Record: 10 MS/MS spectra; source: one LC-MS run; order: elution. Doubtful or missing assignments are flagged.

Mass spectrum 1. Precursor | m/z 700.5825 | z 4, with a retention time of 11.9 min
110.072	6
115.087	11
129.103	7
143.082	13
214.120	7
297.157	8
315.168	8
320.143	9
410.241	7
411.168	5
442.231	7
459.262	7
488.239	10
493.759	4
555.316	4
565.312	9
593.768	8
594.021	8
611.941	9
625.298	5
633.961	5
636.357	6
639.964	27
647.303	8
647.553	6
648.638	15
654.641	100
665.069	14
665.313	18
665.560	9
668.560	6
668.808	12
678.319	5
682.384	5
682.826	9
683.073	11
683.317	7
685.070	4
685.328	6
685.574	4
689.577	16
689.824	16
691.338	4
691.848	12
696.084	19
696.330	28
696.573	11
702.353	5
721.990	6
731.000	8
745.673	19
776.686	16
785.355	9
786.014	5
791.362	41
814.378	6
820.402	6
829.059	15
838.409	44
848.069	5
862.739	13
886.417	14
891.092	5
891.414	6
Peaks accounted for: {"y5+": 459.262, "y19+++": 654.641, "y21+++": 721.990, "y22+++": 745.673, "y23+++": 791.362, "y24+++": 829.059, "y25+++": 862.739, "y25++++": 647.303, "y26+++": 886.417, "y26++++": 665.069, "y27++++": 682.826, "b2+": 143.082, "b3+": 214.120, "b4+": 315.168, "b6+": 565.312, "b9+": 838.409, "y1-H2O+": 129.103, "y5-NH3+": 442.231, "b4-H2O+": 297.157, "b5-H2O+": 410.241, "b9-H2O+": 820.402, "a2+": 115.087, "prec-H2O++++": 696.084, "prec-NH3++++": 696.330, "int. HASD": 411.168, "H immonium": 110.072, "y25++++ isotope": 647.553, "y26++++ isotope": 665.313, "y26++++ 2nd isotope": 665.560, "y27++++ isotope": 683.073, "y27++++ 2nd isotope": 683.317}
Peptide call: AAATLHASDIRHESTTGPQSEAAPGTGK plus a calcium ion in place of two protons (+37.947 Da), site not determined [low, 40%] or anything else [low, 60%]

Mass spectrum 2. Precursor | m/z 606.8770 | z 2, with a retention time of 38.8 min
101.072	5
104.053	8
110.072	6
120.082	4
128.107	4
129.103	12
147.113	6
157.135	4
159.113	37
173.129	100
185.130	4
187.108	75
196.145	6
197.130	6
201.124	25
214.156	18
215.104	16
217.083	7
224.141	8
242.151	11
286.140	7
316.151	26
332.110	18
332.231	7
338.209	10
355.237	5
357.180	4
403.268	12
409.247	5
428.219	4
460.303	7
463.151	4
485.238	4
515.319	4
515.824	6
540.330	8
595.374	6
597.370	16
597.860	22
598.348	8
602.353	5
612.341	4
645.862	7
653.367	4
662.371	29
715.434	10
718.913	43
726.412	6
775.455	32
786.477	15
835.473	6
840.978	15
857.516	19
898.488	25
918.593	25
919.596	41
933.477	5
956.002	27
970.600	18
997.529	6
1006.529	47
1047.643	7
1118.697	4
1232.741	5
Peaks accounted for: {"y1+": 147.113, "y5+": 602.353, "y6+": 715.434, "y7+": 786.477, "y8+": 857.516, "y9+": 970.600, "b2+": 242.151, "b3+": 355.237, "y1-H2O+": 129.103, "b2-H2O+": 224.141, "b3-NH3+": 338.209, "b4-NH3+": 409.247, "b8-H2O+": 835.473, "a1+": 101.072, "a2+": 214.156, "prec-H2O++": 597.370, "prec-NH3++": 597.860}
Peptide call: QLLAALQDIVK as its M+1 isotope [very high, 99%]
Protein match: Arginine--tRNA ligase (argS, Q72CN5); Location: 6-16; Order not shown by the fragments: Q1-L2, Q7-V10

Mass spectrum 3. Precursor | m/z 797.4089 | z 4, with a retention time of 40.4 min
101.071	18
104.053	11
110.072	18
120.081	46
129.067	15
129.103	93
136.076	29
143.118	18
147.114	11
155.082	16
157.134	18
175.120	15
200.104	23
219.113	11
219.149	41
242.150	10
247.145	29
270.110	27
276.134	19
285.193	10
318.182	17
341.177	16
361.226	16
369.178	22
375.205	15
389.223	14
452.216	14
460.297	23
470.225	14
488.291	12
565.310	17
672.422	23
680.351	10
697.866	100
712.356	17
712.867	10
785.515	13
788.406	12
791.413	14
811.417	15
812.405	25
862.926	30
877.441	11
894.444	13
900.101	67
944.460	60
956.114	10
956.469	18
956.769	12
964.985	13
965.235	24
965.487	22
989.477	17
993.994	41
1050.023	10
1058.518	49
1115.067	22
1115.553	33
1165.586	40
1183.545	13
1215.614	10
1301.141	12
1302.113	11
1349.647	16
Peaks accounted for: {"y1+": 175.120, "y5+": 680.351, "y11++": 697.866, "y14++": 812.405, "y15++": 862.926, "y16++": 944.460, "y17++": 993.994, "y18++": 1058.518, "y19++": 1115.067, "y20++": 1165.586, "y23++": 1301.141, "y24++": 1349.647, "y24+++": 900.101, "b2+": 247.145, "b3+": 318.182, "b4+": 375.205, "b5+": 488.291, "a2+": 219.149, "a5+": 460.297, "int. AG-CO": 101.071, "int. AG": 129.067, "int. PG": 155.082, "int. FA": 219.113, "int. AGL": 242.150, "int. PGD": 270.110, "int. FAG": 276.134, "int. PGDV": 369.178, "int. FAGL": 389.223, "int. PGDVT": 470.225, "F immonium": 120.081, "Y immonium": 136.076}
Peptide call: VFAGLPGDVTIEVYTGGDPKNLFDDYARR as its M+1 isotope [very high, 99%]
Protein match: AhpF family protein/thioredoxin reductase (DVU_0283, Q72FD1); Location: 124-152; Order not shown by the fragments: V1-F2, G7-V9, G16-D18, P19-D24, D25-R28

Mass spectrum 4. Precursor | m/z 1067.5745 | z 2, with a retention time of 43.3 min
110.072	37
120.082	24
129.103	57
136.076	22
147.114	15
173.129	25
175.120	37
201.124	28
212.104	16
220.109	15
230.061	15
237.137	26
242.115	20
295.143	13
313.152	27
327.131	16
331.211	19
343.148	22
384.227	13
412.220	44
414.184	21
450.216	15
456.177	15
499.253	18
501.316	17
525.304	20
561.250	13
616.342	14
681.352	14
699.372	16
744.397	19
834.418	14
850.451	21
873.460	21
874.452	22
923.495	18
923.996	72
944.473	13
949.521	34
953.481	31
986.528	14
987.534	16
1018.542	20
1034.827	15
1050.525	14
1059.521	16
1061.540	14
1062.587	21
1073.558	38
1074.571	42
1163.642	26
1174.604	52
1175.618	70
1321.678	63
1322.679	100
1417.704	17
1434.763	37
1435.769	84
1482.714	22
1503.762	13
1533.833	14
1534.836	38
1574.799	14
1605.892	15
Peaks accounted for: {"y1+": 175.120, "y3+": 331.211, "y5+": 501.316, "y6+": 616.342, "y7+": 744.397, "y8+": 873.460, "y9+": 986.528, "y10+": 1073.558, "y11+": 1174.604, "y12+": 1321.678, "y13+": 1434.763, "y14+": 1533.833, "y18++": 923.495, "b2+": 201.124, "b8+": 699.372, "b8-H2O+": 681.352, "a2+": 173.129, "int. SPG": 242.115, "int. PGSA": 313.152, "int. PGSAV": 412.220, "int. PGSAVL": 525.304, "F immonium": 120.082, "y18++ isotope": 923.996, "y9+ isotope": 987.534, "y10+ isotope": 1074.571, "y12+ isotope": 1322.679, "y13+ isotope": 1435.769, "y14+ isotope": 1534.836}
Peptide call: SLSPGSAVLFTSLEQDAVGVR as its M+1 isotope [very high, 99%]
Protein match: histidine kinase (DVU_0721, Q72E58); Location: 224-244; Order not shown by the fragments: S1-L2, P4-A7, A17-V18, G19-V20

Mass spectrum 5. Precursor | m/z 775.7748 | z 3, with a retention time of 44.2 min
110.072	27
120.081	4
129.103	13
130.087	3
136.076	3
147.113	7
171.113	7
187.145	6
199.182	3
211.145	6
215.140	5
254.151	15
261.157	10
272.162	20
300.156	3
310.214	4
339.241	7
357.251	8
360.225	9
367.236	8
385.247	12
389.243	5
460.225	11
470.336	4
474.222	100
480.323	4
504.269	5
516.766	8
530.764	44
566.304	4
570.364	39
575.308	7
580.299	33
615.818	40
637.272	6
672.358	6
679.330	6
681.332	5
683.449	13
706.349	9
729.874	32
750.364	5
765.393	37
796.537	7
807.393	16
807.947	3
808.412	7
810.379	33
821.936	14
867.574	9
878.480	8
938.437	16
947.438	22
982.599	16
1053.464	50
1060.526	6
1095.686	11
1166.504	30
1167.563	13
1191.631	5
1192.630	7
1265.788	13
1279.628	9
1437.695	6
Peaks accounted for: {"y1+": 147.113, "y2+": 261.157, "y3+": 360.225, "y5+": 570.364, "y6+": 683.449, "y7+": 796.537, "y8+": 867.574, "y9+": 982.599, "y10+": 1095.686, "y12+": 1265.788, "b7+": 681.332, "b8+": 810.379, "b9+": 947.438, "b9++": 474.222, "b10+": 1060.526, "b10++": 530.764, "b11++": 580.299, "b12++": 615.818, "b13++": 672.358, "b14++": 729.874, "b15++": 765.393, "b16++": 821.936, "b17++": 878.480, "y1-H2O+": 129.103, "y1-NH3+": 130.087, "int. AV": 171.113, "int. LP": 211.145, "int. EAV": 300.156, "int. PIV": 310.214, "H immonium": 110.072}
Peptide call: AN[Ammonia-loss]GREAVEHIVALDAILPIVNK [moderate, 65%] or anything else [very low, 35%]

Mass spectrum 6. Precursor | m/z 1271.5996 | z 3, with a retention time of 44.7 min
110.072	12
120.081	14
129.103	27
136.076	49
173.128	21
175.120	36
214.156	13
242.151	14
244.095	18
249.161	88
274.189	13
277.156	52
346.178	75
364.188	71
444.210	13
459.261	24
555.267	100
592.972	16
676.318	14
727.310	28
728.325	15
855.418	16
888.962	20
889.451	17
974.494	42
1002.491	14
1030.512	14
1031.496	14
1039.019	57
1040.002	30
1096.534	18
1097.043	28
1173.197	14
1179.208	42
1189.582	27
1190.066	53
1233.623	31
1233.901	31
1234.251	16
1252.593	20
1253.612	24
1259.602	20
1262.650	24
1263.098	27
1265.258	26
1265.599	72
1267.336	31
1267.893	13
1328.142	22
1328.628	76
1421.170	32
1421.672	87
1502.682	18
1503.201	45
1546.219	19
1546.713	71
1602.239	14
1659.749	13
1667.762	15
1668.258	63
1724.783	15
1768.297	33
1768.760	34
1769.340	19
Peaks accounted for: {"y1+": 175.120, "y4+": 555.267, "y6+": 727.310, "y7+": 855.418, "y8+": 1002.491, "y10+": 1252.593, "y11++": 676.318, "y16++": 974.494, "y17++": 1039.019, "y18++": 1096.534, "y19++": 1189.582, "y21++": 1328.628, "y22++": 1421.672, "y23++": 1503.201, "y24++": 1546.713, "y26++": 1668.258, "y27++": 1724.783, "y28++": 1768.297, "y28+++": 1179.208, "b2+": 277.156, "b3+": 364.188, "y17-NH3++": 1030.512, "y25-H2O++": 1602.239, "y26-NH3++": 1659.749, "b3-H2O+": 346.178, "b4-H2O+": 459.261, "a2+": 249.161, "prec-H2O+++": 1265.258, "prec-NH3+++": 1265.599, "int. NE": 244.095, "H immonium": 110.072, "F immonium": 120.081, "Y immonium": 136.076, "y18++ isotope": 1097.043}
Peptide call: IYSINESYWN[Deamidated]YWDEPTREIVSYFKGDHNER as its M+1 isotope [low, 55%] or IYSINESYWNYWDEPTREIVSYFKGDHNER as its M+2 isotope [very low, 25%] or anything else [very low, 20%]
Deamidation and a 13C precursor both add about 1 Da.
Protein match: Fructose-1,6-bisphosphatase class 1 (fbp, Q72AZ9); Location: 205-234

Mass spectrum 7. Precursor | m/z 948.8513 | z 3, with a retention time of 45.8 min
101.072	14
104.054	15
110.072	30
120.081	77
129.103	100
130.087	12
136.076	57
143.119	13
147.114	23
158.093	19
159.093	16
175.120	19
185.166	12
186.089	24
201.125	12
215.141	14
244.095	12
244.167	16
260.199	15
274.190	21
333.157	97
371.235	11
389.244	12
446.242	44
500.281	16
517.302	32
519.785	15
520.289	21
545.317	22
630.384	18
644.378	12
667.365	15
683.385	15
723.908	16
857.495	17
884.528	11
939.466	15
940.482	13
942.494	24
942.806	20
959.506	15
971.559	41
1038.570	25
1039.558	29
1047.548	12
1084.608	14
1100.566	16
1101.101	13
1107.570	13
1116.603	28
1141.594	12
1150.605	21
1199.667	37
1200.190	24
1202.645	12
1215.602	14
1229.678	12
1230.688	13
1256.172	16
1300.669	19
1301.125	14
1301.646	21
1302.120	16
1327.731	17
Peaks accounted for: {"y1+": 147.114, "y2+": 260.199, "y3+": 389.244, "y4+": 517.302, "y5+": 630.384, "y7+": 857.495, "y8+": 971.559, "y10+": 1199.667, "y11+": 1327.731, "y19++": 1100.566, "y22++": 1256.172, "b2+": 186.089, "b3+": 333.157, "b4+": 446.242, "b5+": 545.317, "b6+": 644.378, "b10+": 1116.603, "b11+": 1229.678, "b20++": 1107.570, "y1-H2O+": 129.103, "y1-NH3+": 130.087, "y3-H2O+": 371.235, "y4-NH3+": 500.281, "y20-NH3++": 1141.594, "a2+": 158.093, "prec-H2O+++": 942.494, "int. VT": 201.125, "int. QD": 244.095, "Q immonium": 101.072, "F immonium": 120.081, "b11+ isotope": 1230.688}
Peptide call: NAFIVVTQKDIASEQDINNLIQELK as its M+1 isotope [very high, 98%]
Protein match: Response receiver domain-containing protein (DVU_1748, Q72B88); Location: 271-295; Order not shown by the fragments: N1-A2, T7-D10, A12-E14, D16-I17, N19-L20

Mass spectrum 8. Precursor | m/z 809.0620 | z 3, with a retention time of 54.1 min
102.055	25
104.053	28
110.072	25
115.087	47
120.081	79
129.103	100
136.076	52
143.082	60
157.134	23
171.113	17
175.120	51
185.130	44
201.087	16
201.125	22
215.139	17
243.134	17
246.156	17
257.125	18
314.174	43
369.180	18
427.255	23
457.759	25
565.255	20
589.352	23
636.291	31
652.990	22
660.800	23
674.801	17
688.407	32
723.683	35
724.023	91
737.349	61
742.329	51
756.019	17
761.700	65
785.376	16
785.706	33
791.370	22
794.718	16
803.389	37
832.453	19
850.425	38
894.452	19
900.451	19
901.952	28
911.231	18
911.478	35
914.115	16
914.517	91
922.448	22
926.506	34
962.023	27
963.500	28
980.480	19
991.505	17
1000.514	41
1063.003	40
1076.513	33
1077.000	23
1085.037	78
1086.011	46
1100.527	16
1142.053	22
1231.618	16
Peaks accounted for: nothing assigned
Peptide call: unassigned

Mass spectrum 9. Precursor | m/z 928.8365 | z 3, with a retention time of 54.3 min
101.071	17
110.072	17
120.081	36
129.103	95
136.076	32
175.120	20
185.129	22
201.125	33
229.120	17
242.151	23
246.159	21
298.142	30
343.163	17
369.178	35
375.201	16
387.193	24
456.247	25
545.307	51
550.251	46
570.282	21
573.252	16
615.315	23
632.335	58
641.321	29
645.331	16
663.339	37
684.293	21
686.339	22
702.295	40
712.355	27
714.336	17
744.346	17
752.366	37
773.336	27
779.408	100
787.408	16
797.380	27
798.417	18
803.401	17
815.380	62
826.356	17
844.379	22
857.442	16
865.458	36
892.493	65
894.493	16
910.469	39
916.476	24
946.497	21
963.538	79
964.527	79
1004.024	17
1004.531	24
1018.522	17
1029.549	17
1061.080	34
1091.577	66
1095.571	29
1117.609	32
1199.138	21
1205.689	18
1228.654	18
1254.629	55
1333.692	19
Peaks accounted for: {"y1+": 175.120, "y2+": 246.159, "y3+": 375.201, "y5+": 545.307, "y6+": 632.335, "y7+": 779.408, "y8+": 892.493, "y9+": 963.538, "y10+": 1091.577, "y12+": 1333.692, "y17++": 910.469, "y19++": 1004.531, "y20++": 1061.080, "y21++": 1117.609, "y22++": 1199.138, "b2+": 229.120, "b4+": 387.193, "b5+": 550.251, "b6+": 663.339, "b18++": 946.497, "y6-NH3+": 615.315, "b3-H2O+": 298.142, "b4-H2O+": 369.178, "b6-H2O+": 645.331, "a2+": 201.125, "int. AL": 185.129, "int. IQ": 242.151, "Q immonium": 101.071, "F immonium": 120.081, "Y immonium": 136.076}
Peptide call: DLSAYILSTGKTQ[Deamidated]AEIQALFSGLEAR as its M+1 isotope [moderate, 75%] or DLSAYILSTGKTQAEIQALFSGLEAR as its M+2 isotope [very low, 15%] or anything else [very low, 10%]
Deamidation and a 13C precursor both add about 1 Da.
Protein match: RNA polymerase sigma factor SigA (rpoD, Q72B50); Location: 264-289

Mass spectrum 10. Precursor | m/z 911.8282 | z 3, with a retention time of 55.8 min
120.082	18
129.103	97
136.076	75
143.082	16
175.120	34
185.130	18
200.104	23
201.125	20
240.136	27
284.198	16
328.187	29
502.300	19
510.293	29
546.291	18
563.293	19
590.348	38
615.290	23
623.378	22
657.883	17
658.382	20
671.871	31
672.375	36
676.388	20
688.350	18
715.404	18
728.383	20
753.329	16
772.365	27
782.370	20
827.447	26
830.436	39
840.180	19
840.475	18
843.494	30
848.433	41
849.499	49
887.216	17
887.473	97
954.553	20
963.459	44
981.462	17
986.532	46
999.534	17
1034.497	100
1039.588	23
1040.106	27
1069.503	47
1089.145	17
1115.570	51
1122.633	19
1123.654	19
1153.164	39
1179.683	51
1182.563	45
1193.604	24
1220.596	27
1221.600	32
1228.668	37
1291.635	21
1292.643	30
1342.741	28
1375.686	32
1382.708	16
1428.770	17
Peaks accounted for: {"y1+": 175.120, "y5+": 563.293, "y6+": 676.388, "y8+": 848.433, "y9+": 963.459, "y10+": 1034.497, "y12+": 1220.596, "y13+": 1291.635, "b10+": 1122.633, "b11+": 1179.683, "b11++": 590.348, "b12+": 1342.741, "b12++": 671.871, "y6-H2O+": 658.382, "y11-H2O+": 1115.570, "Y immonium": 136.076, "b12++ isotope": 672.375, "y12+ isotope": 1221.600, "y13+ isotope": 1292.643}
Peptide call: ELLRPLASIEGYVASVADGDLSGMLR as its M+1 isotope [high, 90%]
Protein match: Methyl-accepting chemotaxis protein (DVU_1884, Q72AV6); Location: 338-363; Order not shown by the fragments: E1-E10, S15-V16, G19-D20, S22-L25

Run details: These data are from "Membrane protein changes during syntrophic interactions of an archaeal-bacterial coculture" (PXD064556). The study's record names Nitratidesulfovibrio vulgaris str. Hildenborough and Methanococcus maripaludis S2. The study examines how membrane proteins change when the methanogenic archaeon Methanococcus maripaludis grows in syntrophic coculture with the bacterium Desulfovibrio vulgaris. Monocultures of each partner and cocultures were grown anaerobically in CCMA medium to stationary phase, in 5 biological replicates each, and analysed by label-free proteomics. The proteins were cleaved with trypsin. Tandem mass spectra were obtained on Orbitrap Exploris 480 by means of HCD fragmentation.